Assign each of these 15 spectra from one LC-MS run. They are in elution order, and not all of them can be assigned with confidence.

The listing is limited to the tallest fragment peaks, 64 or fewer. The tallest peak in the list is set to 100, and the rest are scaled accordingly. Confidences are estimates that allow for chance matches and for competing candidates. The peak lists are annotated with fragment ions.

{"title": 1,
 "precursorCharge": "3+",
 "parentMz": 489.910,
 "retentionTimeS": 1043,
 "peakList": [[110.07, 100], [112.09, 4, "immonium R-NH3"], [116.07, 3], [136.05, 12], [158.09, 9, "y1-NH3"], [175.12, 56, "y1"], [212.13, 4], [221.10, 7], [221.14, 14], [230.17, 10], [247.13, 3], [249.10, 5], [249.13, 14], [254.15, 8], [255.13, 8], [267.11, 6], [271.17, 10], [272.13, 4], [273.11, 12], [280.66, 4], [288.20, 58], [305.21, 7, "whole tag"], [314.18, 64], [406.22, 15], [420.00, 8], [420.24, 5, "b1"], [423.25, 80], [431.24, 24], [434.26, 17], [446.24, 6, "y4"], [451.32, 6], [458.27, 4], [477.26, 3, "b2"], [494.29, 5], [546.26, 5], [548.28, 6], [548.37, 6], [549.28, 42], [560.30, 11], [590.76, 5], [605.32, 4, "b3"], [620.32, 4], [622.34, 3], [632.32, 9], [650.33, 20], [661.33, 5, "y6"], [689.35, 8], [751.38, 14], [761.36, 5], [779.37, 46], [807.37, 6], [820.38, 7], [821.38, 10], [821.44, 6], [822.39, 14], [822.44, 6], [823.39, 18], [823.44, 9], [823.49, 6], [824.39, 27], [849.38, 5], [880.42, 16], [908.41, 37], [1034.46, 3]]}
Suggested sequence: [+304.2071]-DGQNSSQSSPR picked at isotope +1
Conf.: 35%

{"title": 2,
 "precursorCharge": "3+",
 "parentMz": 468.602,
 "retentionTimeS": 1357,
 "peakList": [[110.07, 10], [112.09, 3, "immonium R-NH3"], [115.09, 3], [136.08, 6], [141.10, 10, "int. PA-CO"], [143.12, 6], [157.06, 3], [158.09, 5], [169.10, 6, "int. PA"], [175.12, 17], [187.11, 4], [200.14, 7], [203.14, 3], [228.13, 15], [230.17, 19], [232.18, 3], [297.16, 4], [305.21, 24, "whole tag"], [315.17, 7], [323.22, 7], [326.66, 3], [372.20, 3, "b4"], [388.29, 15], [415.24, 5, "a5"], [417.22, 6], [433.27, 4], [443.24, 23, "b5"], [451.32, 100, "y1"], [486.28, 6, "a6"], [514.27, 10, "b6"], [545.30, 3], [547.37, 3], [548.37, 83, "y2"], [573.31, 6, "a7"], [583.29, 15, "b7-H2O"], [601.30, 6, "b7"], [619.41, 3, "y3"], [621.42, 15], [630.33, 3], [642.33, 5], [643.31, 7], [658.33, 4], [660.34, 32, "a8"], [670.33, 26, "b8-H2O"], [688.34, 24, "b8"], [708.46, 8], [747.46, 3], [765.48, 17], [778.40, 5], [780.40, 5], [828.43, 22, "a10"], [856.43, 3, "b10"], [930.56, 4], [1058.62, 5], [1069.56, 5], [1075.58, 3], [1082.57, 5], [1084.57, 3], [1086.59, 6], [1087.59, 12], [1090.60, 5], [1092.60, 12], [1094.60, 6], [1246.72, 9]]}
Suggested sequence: RGASAASSPAPK[+304.2071]
Conf.: 99%

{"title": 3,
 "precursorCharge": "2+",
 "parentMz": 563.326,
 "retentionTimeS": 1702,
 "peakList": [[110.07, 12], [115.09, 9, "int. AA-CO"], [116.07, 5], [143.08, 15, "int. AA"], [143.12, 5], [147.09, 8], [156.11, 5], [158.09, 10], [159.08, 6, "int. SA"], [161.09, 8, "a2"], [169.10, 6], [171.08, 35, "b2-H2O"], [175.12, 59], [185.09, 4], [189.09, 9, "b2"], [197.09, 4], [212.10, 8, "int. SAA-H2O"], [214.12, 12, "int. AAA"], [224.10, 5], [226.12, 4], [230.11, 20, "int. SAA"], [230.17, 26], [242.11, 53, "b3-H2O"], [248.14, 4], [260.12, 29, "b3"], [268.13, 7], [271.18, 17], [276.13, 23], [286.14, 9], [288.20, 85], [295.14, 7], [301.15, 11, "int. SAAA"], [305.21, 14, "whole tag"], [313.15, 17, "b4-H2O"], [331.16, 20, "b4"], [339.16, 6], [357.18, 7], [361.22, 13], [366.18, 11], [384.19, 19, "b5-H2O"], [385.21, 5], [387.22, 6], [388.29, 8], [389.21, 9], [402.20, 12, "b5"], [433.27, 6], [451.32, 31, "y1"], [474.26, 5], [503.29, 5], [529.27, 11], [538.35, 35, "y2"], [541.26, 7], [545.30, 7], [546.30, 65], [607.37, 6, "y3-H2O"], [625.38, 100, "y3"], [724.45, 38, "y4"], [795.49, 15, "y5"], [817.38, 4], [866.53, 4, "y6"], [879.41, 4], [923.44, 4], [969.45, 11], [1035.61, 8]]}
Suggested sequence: TSAAAVSSK[+304.2071]
Conf.: 99%

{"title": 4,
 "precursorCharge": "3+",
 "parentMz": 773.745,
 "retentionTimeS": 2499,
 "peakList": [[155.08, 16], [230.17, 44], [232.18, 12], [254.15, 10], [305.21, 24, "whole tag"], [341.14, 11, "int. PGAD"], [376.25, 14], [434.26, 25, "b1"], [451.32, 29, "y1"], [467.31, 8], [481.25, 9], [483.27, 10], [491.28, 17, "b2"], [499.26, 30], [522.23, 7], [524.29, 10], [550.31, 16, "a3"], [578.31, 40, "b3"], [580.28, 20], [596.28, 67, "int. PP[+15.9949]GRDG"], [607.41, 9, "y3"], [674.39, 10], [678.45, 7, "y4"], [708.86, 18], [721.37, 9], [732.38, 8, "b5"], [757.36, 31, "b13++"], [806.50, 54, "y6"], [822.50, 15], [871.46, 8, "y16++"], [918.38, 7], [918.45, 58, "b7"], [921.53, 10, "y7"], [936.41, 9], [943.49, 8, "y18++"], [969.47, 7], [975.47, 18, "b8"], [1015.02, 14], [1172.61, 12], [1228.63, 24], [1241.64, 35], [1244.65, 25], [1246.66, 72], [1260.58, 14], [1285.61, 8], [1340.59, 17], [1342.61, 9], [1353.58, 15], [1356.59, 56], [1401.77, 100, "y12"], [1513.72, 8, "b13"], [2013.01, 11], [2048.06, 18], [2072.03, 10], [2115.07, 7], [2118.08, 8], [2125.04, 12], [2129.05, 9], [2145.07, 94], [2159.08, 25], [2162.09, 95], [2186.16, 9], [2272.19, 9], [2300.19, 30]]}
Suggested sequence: [+304.2071]-EGSPGADGPP[+15.9949]GRDGAAGVK[+304.2071]
Conf.: 70%

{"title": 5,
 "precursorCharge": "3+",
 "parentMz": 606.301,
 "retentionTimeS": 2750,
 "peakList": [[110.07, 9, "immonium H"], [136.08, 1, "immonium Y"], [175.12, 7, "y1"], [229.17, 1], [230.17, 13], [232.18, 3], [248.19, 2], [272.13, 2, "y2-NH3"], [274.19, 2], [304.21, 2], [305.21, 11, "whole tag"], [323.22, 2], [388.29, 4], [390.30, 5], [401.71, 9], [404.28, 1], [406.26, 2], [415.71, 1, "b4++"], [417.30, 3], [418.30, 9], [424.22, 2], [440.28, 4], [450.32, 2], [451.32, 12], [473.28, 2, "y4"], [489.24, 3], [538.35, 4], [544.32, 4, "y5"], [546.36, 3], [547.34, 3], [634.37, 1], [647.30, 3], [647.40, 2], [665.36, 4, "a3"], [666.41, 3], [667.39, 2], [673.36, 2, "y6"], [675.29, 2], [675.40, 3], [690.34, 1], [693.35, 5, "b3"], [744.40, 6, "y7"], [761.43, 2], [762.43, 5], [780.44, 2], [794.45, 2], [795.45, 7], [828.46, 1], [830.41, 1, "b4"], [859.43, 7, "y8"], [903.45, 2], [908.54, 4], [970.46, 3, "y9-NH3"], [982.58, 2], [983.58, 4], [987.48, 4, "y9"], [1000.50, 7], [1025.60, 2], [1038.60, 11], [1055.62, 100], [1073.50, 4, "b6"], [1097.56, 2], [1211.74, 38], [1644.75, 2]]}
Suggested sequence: [+304.2071]-QN[-17.0265]YHQDAEAAINR
Conf.: 40%
Lower-ranked matches: [+304.2071]-Q[-17.0265]NYHQDAEAAINR (confidence 30%)
The site of the modification is ambiguous.

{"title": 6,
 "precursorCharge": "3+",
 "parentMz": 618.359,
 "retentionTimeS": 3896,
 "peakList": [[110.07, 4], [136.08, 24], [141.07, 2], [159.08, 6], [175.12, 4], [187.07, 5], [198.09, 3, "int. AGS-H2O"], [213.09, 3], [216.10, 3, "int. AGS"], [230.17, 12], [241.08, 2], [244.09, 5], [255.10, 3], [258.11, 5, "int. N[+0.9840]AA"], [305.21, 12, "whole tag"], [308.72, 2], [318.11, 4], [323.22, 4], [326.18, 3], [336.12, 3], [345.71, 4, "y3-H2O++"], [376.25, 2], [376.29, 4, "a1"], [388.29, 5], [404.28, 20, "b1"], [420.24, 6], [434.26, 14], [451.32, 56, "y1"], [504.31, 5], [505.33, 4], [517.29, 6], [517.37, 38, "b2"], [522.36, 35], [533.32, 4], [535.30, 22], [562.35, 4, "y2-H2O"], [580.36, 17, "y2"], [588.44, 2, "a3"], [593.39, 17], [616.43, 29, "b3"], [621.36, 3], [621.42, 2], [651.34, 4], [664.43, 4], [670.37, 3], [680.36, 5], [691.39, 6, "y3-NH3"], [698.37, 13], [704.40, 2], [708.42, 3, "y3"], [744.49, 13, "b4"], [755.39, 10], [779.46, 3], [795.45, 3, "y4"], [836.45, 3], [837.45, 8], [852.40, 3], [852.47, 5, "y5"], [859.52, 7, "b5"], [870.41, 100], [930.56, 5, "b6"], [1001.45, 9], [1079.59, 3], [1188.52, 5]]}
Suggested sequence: [+304.2071]-VLVQN[+0.9840]AAGSQEK[+304.2071]
Conf.: 99%

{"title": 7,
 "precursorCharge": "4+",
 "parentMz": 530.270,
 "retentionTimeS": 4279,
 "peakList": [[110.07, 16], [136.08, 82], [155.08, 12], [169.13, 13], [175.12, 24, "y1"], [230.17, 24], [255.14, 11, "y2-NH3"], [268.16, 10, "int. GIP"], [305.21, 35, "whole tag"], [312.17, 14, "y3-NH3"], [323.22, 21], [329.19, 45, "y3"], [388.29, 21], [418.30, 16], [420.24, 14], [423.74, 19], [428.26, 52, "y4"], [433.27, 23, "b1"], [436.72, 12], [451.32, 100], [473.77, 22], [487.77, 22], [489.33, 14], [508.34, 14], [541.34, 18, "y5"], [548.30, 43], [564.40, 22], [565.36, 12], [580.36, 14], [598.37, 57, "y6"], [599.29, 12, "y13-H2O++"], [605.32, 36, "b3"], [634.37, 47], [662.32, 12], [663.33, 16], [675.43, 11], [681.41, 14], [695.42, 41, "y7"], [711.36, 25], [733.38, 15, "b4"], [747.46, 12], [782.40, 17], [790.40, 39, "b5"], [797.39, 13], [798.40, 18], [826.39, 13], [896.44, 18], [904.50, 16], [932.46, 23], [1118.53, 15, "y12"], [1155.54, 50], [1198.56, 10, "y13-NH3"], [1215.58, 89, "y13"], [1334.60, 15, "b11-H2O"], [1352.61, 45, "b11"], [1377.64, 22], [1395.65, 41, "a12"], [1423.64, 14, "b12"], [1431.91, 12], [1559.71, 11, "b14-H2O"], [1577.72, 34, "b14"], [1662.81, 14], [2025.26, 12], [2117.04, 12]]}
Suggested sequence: [+304.2071]-QGDQGIPGEAGAPGLVGPR and a calcium ion in place of two protons (+37.947 Da), position not fixed by the fragments
Conf.: 90%

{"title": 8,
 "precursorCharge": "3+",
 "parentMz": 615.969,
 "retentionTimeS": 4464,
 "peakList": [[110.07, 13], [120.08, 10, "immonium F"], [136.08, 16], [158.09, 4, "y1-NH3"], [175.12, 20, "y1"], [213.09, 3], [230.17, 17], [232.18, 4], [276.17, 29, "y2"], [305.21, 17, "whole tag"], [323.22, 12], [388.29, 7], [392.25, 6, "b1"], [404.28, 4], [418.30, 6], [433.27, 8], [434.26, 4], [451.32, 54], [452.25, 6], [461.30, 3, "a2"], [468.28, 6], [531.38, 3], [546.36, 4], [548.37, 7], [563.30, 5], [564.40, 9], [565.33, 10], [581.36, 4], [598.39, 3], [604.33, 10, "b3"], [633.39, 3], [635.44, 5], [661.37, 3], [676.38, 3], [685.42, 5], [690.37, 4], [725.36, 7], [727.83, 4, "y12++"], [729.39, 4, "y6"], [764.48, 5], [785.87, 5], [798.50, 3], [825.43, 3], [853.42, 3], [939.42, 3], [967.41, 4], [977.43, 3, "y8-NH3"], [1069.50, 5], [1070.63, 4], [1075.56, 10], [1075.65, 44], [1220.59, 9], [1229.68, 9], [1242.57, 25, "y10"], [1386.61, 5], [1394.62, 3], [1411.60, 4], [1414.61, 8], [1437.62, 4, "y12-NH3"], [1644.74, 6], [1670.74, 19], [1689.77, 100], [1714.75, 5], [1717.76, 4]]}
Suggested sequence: [+304.2071]-SPDFTNENPLETR, carrying a sodium ion in place of a proton (+21.982 Da) at an undetermined site
Conf.: 40%

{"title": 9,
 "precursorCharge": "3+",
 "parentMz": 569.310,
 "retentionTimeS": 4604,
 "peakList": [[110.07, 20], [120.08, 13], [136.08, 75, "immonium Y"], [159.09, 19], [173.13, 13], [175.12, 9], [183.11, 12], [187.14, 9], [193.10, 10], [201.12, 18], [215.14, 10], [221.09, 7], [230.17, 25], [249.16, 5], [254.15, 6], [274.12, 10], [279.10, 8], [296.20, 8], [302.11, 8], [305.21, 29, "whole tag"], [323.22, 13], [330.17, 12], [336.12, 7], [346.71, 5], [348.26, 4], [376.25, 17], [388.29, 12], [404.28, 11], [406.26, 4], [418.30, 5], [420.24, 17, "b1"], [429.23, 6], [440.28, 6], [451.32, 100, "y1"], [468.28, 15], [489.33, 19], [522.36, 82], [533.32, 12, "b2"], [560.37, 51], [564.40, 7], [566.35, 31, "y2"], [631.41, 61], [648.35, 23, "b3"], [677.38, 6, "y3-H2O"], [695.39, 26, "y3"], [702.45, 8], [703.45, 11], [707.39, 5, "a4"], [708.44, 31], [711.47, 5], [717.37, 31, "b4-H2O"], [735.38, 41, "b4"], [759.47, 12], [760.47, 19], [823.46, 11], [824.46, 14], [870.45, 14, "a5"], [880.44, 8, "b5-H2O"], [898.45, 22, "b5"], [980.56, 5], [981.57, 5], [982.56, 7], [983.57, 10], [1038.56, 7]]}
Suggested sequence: [+304.2071]-DLN[+0.9840]SYLEDK[+304.2071]
Conf.: 99%

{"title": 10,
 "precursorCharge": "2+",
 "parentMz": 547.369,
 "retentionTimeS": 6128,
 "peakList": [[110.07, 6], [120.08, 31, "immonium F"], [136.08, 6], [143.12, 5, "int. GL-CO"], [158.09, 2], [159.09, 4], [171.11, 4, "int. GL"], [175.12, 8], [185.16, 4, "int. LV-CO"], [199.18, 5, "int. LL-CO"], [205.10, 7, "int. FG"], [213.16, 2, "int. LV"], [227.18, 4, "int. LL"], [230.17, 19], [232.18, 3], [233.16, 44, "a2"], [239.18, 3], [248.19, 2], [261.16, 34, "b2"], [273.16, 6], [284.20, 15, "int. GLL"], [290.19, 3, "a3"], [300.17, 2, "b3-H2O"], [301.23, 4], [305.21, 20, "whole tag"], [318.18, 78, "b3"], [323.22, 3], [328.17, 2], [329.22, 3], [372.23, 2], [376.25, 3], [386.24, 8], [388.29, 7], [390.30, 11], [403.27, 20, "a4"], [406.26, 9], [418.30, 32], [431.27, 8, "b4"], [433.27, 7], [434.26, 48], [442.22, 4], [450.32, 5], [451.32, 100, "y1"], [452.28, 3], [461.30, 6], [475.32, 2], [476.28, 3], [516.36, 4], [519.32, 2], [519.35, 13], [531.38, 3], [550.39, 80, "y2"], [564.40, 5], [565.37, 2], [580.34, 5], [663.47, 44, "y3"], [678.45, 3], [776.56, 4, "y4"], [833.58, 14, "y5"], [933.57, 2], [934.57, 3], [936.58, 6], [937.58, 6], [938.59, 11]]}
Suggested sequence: LFGLLVK[+304.2071]
Conf.: 95%

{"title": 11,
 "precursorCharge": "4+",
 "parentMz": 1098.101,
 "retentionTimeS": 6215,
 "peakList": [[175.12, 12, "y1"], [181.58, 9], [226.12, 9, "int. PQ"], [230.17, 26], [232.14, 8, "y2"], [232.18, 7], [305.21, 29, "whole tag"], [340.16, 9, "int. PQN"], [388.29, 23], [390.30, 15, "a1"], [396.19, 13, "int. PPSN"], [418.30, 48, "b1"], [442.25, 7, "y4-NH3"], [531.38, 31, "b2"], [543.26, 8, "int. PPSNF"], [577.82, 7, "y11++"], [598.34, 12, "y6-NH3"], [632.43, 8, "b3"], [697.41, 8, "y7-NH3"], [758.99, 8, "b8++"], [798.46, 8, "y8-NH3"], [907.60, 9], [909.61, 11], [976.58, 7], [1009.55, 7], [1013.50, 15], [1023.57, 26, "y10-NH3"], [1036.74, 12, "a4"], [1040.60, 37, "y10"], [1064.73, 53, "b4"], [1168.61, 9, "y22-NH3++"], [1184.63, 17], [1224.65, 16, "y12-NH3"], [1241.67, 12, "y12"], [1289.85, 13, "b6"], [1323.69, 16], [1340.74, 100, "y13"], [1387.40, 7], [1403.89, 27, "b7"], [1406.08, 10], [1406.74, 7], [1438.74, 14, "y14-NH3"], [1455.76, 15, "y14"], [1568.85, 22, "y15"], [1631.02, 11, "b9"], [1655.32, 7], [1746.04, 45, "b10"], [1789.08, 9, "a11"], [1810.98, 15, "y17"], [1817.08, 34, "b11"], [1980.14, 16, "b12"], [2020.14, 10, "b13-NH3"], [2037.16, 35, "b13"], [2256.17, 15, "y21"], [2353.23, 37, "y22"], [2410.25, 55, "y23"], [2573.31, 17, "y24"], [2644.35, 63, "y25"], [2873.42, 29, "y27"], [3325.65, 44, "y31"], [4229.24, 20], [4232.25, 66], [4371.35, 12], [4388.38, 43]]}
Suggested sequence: [+304.2071]-LITK[+304.2071]PQNLNDAYGPPSNFLEIDVSNPQTVGVGR[+14.0157]GR
Conf.: 85%

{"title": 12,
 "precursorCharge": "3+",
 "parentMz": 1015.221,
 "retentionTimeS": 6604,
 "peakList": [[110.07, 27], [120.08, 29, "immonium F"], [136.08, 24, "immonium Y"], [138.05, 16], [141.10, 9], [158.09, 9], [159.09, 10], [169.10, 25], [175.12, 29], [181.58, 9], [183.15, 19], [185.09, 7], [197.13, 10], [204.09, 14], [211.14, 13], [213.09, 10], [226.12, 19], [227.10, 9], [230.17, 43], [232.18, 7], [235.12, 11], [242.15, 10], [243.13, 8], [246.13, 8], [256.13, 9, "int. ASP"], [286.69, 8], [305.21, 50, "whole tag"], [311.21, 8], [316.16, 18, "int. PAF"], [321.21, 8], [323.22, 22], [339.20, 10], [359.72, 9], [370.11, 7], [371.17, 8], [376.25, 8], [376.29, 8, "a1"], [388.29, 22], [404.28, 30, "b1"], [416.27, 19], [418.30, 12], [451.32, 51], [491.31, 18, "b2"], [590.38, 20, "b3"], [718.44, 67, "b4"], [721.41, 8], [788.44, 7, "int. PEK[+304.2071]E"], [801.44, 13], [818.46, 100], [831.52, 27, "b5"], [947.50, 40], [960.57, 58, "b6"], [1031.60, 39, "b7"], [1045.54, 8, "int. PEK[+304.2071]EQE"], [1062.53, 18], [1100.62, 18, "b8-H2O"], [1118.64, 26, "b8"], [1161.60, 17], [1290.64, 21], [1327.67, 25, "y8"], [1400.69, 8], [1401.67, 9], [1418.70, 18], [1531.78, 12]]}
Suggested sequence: [+304.2071]-VSVQLEASPAFLAVPEK[+304.2071]EQETY
Conf.: 90%

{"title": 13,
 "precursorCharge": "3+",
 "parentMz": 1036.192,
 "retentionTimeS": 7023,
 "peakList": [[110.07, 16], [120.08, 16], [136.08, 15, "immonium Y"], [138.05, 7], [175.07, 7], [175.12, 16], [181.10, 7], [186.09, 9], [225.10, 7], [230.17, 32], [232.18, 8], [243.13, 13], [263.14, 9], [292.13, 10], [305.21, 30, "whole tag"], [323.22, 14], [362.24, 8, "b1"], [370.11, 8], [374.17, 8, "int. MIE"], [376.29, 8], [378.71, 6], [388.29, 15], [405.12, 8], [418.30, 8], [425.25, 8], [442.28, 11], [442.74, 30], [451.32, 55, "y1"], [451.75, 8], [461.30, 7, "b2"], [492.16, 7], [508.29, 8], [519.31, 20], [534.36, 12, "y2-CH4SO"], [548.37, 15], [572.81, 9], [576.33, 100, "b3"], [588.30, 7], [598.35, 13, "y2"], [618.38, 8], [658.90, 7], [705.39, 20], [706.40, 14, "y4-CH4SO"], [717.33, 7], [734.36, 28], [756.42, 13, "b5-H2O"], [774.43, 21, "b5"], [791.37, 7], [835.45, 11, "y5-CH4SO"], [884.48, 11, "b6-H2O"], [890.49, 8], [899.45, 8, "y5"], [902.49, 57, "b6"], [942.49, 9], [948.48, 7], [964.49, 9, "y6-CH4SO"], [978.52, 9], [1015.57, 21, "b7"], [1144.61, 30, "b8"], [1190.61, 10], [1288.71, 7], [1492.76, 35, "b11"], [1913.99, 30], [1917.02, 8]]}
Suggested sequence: [+304.2071]-GVDPTQIEYQGMIEIVEEGDM[+15.9949]K[+304.2071] picked at isotope +1
Conf.: 99%

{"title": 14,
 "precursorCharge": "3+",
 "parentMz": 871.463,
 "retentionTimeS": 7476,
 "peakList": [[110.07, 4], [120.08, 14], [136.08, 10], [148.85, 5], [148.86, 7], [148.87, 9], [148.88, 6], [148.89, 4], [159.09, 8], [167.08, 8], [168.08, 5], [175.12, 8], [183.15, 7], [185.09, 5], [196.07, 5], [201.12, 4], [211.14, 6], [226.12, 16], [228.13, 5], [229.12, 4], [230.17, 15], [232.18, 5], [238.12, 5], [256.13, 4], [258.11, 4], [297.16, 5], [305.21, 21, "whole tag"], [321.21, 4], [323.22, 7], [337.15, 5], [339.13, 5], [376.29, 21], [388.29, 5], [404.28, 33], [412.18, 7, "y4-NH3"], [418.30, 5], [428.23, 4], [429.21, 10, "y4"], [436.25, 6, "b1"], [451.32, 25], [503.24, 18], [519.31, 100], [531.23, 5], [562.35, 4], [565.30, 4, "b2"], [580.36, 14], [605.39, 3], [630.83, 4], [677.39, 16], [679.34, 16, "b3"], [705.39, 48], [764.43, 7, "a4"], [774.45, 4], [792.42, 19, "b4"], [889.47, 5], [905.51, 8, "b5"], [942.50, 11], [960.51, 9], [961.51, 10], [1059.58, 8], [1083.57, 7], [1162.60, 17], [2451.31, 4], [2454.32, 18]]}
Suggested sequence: [+304.2071]-MENILSGNPLLNLTGPSQPQAN
Conf.: 90%

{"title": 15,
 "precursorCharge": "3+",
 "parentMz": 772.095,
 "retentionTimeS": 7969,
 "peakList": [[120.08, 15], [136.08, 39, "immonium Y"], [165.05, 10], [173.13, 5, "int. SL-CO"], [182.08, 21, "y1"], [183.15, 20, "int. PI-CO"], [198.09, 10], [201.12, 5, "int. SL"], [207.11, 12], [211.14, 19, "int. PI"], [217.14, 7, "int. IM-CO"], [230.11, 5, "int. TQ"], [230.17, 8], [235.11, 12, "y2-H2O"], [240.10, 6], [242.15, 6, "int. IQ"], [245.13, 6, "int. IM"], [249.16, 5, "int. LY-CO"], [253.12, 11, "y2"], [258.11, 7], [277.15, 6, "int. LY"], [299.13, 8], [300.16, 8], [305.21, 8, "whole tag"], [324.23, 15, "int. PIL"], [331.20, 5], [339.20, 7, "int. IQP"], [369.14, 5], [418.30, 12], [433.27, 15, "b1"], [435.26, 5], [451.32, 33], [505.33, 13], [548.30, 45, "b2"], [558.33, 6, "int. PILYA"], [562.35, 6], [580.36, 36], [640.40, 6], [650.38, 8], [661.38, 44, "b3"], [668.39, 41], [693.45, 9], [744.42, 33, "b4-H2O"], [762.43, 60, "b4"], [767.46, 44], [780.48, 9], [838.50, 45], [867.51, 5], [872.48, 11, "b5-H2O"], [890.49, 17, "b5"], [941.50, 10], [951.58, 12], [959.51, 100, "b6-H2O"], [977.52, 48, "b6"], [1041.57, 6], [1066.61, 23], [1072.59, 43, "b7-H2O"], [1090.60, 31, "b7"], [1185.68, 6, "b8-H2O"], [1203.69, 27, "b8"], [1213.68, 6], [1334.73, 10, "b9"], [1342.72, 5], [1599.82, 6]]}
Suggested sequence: [+304.2071]-QDLTQSLIMIQPILYAY
Conf.: 99%

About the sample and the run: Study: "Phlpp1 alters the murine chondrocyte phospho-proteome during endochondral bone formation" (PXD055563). The biological material was derived from Mus musculus. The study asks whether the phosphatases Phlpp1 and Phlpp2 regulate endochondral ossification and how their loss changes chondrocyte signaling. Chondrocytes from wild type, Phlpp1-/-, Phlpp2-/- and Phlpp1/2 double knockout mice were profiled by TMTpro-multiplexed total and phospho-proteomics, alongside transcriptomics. Sample conditions: material: chondrocytes; extract: total protein (unenriched); fraction: 05. Digestion protease: trypsin. Note that the instrument was Orbitrap Fusion Lumos.